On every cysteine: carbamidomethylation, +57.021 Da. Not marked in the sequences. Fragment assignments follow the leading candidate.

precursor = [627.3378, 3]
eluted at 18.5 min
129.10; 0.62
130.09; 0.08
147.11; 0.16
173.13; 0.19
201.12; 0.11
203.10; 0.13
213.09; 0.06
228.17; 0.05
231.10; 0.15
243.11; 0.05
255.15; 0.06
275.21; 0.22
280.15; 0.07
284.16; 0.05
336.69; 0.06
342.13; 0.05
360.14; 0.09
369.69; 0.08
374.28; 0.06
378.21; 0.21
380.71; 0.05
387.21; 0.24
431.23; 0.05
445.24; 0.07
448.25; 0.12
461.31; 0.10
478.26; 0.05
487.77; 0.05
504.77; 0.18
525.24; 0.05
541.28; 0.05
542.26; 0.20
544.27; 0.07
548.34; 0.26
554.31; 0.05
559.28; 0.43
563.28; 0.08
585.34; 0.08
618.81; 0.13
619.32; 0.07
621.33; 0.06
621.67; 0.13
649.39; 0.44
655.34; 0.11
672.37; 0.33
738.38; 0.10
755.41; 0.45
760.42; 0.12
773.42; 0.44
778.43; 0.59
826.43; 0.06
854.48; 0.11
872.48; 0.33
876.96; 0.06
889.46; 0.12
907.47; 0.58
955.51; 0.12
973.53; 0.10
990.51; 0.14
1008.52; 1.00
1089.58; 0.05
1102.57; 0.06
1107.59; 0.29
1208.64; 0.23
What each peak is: 147.11 [y1 +K], 275.21 [y2 +K], 374.28 [y3 +V], 461.31 [y4 +S], 548.34 [y5 +S], 649.39 [y6 +T], 778.43 [y7 +E], 907.47 [y8 +E], 1008.52 [y9 +T], 504.77 [y9²⁺], 1107.59 [y10 +V], 1208.64 [y11 +T], 431.23 [b4], 559.28 [b5 +Q], 280.15 [b5²⁺], 672.37 [b6 +L], 336.69 [b6²⁺], 773.42 [b7 +T], 387.21 [b7²⁺], 872.48 [b8 +V], 973.53 [b9 +T], 1102.57 [b10 +E], 129.10 [y1-H2O], 130.09 [y1-NH3], 760.42 [y7-H2O], 380.71 [y7-H2O²⁺], 889.46 [y8-H2O], 445.24 [y8-H2O²⁺], 990.51 [y9-H2O], 1089.58 [y10-H2O], 541.28 [b5-H2O], 542.26 [b5-NH3], 655.34 [b6-NH3], 755.41 [b7-H2O], 378.21 [b7-H2O²⁺], 854.48 [b8-H2O], 955.51 [b9-H2O], 478.26 [b9-H2O²⁺], 621.33 [parent-H2O³⁺], 173.13 [internal TV-CO], 201.12 [internal TV], 203.10 [internal TE-CO], 213.09 [internal TE-H2O], 228.17 [internal VK], 231.10 [internal TE], 243.11 [internal NQ], 342.13 [internal TEE-H2O], 360.14 [internal TEE], 621.67 [parent-H2O³⁺ iso1]
Likeliest peptide: KTSNQLTVTEETSSVKK
Estimated probability: 0.99
Other possibilities: none in contention
Monoisotopic mass: 1878.9898 Da
Intensity explained: 90%
Backbone bonds with an ion: 13 of 16
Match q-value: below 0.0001
Organism: Pisum sativum
Stretches of unproven order: K1-N4

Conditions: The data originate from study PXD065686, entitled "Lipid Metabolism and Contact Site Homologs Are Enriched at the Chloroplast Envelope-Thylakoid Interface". Taxon: Lathyrus oleraceus. The study asks how lipids move from the chloroplast envelope to the thylakoid membrane, testing for direct membrane contacts. Pea chloroplast membranes were split into inner envelope and thylakoid fractions and then separated on continuous sucrose gradients. Serial gradient fractions were profiled by proteomics to find proteins enriched in an intermediate-density membrane population. Experimental condition: material: chloroplast membrane fraction; extract: sucrose gradient membrane fraction, in-gel tryptic digest. Proteins were digested with trypsin. Which instrument? Orbitrap Eclipse.